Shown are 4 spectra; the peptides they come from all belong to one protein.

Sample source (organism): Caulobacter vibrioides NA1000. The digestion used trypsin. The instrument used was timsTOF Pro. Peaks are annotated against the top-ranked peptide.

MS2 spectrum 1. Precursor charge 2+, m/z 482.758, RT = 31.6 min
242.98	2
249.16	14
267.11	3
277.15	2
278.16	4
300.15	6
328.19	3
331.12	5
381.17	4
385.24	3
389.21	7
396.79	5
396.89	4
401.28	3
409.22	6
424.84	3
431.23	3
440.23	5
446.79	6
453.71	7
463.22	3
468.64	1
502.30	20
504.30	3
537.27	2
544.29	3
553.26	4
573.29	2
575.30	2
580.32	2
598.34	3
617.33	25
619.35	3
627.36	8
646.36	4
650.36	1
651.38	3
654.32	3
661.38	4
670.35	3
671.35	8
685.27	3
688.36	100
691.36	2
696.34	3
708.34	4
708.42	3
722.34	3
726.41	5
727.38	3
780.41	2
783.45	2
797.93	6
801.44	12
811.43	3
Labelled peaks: 389.21 is y3 +VDR; 502.30 is y4 +L; 617.33 is y5 +D; 688.36 is y6 +A; 801.44 is y7 +L; 277.15 is b2 +YL; 463.22 is b4 +AD; 670.35 is y6-18; 249.16 is a2; 328.19 is int DLV
Peptide candidates:
1. YLADLVDR - almost certain, 99%

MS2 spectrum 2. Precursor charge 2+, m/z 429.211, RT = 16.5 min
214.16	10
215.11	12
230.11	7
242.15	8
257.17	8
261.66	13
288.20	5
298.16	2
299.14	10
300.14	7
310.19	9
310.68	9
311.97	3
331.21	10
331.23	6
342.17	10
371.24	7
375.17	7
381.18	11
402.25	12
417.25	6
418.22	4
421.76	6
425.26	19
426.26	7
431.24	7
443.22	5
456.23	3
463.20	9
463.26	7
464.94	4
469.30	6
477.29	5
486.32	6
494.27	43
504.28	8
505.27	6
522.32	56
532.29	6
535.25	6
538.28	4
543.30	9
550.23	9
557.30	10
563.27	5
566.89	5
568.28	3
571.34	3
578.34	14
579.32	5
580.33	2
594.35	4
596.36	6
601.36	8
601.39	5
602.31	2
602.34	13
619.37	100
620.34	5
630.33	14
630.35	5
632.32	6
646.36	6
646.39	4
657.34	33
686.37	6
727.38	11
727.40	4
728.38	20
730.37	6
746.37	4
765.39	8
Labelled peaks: 331.21 is y3 +VGR; 494.27 is y4 +Y; 657.34 is y5 +Y; 728.38 is y6 +A; 215.11 is y2-17
Peptide candidates:
1. EAYYVGR - highly likely, 95%

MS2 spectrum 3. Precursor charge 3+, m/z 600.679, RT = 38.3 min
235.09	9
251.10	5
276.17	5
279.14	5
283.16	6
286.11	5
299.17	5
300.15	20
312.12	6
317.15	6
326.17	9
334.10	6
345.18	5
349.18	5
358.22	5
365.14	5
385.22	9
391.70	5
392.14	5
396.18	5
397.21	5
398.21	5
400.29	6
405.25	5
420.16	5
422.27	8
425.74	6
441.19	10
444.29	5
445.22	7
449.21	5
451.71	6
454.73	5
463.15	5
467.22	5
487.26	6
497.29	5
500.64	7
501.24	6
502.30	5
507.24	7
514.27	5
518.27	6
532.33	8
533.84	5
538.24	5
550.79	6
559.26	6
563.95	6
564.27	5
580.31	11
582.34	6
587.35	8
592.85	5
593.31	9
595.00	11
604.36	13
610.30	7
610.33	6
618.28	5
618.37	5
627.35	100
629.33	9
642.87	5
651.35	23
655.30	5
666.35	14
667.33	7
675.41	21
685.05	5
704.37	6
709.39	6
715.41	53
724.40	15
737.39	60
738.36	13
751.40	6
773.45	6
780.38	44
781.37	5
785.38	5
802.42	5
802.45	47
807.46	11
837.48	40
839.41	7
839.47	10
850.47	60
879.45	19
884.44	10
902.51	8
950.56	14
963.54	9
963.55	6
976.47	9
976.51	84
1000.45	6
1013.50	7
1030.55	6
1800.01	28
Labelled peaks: 422.27 is y3 +FKK; 276.17 is y4(2+) +E; 666.35 is y5 +D; 737.39 is y6 +A; 850.47 is y7 +L; 425.74 is y7(2+); 963.55 is y8 +L; 587.35 is y10(2+) +PI; 627.35 is b6; 724.40 is b7 +P; 837.48 is b8 +I; 950.56 is b9 +L; 532.33 is b10(2+) +L; 405.25 is y3-17; 642.87 is y11-18(2+); 610.33 is b6-17; 595.00 is precursor-17(3+); 299.17 is int GQL; 300.15 is int LAD; 392.14 is int DEF
Peptide candidates:
1. KGQLAEPILLADEFKK - almost certain, 99%

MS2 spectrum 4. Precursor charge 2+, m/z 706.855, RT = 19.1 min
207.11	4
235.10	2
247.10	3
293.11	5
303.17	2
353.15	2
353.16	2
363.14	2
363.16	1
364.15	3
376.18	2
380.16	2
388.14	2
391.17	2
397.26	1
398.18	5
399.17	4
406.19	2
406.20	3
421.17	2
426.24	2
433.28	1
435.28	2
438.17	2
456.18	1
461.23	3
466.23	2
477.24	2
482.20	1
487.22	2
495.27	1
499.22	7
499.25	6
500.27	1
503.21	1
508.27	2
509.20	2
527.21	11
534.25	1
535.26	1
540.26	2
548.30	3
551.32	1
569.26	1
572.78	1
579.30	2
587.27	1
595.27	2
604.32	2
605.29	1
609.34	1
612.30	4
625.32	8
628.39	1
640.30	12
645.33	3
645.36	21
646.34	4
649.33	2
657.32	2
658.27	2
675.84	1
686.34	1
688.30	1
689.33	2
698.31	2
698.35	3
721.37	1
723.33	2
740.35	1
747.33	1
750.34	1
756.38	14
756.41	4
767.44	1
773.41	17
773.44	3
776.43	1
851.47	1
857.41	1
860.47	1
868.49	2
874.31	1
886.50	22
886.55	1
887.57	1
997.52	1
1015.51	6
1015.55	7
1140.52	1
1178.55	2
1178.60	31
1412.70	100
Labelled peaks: 433.28 is y4; 548.30 is y5 +D; 645.36 is y6 +P; 773.41 is y7 +Q; 886.50 is y8 +I; 1015.55 is y9 +E; 508.27 is y9(2+); 1178.60 is y10 +Y; 625.32 is y11(2+) +A; 398.18 is b3 +YAY; 527.21 is b4 +E; 640.30 is b5 +I; 756.38 is y7-17; 868.49 is y8-18; 997.52 is y9-18; 380.16 is b3-18; 509.20 is b4-18; 750.34 is b6-18; 207.11 is a2; 499.22 is a4; 612.30 is a5; 698.35 is precursor-17(2+); 1412.70 is precursor; 293.11 is int YE; 364.15 is int AYE; 477.24 is int AYEI; 499.25 is int PDGTK; 534.25 is int YEIQ
Peptide candidates:
1. YAYEIQPDGTKK - almost certain, 99%

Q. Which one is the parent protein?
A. Replicative DNA helicase (CCNA_01737, A0A0H3C7A8).

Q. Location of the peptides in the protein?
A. KGQLAEPILLADEFKK (75-90), YLADLVDR (102-109), YAYEIQPDGTKK (249-260), EAYYVGR (432-438).

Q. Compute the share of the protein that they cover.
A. 43 out of 507 residues (8%).